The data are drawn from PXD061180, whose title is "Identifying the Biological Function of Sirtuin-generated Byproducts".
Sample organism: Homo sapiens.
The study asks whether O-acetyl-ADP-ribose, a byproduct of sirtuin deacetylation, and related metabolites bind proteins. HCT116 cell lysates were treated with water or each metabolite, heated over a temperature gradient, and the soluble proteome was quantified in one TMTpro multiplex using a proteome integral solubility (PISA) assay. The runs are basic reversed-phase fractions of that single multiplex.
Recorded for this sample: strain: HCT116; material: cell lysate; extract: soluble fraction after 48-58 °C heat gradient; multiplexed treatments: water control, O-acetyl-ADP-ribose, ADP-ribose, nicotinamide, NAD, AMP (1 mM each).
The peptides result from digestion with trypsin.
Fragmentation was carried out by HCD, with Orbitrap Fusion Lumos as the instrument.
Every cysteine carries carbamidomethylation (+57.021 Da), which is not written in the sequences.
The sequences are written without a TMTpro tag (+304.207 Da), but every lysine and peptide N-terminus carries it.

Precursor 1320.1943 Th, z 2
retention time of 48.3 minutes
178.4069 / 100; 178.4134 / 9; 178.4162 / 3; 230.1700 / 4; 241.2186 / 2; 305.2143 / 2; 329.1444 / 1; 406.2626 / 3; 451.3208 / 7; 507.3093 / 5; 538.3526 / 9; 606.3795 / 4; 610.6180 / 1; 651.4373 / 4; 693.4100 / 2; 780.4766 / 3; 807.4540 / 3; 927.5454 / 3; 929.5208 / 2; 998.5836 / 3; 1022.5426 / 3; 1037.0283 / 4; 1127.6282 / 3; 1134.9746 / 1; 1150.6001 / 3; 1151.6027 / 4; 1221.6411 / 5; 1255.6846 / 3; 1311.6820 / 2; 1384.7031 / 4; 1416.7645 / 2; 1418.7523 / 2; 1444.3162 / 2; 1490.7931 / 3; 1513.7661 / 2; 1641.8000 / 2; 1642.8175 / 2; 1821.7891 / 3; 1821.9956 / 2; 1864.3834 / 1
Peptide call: TTVSNSQQAYQEAFEISK, probability 99%
Modified residues: only the fixed ones | Elemental formula: C103[13C]14H185N25[15N]4O39 | Calculated monoisotopic mass: 2638.3736 Da | Bonds covered: 16 of 17 | Protein: 14-3-3 protein beta/alpha (YWHAB, P31946) | Position in protein: 142-159 | Taxon: Homo sapiens
Fragment annotation: 305.2143 -> cleaved tag, 329.1444 -> QEA internal, 406.2626 -> b1, 451.3208 -> y1, 507.3093 -> b2, 538.3526 -> y2, 606.3795 -> b3, 651.4373 -> y3, 693.4100 -> b4, 780.4766 -> y4, 807.4540 -> b5, 927.5454 -> y5, 998.5836 -> y6, 1022.5426 -> b7, 1127.6282 -> y7, 1150.6001 -> b8, 1151.6027 -> b8 13C, 1221.6411 -> b9, 1255.6846 -> y8, 1311.6820 -> p-NH3 2+, 1384.7031 -> b10, 1418.7523 -> y9, 1641.8000 -> b12, 1642.8175 -> b12 13C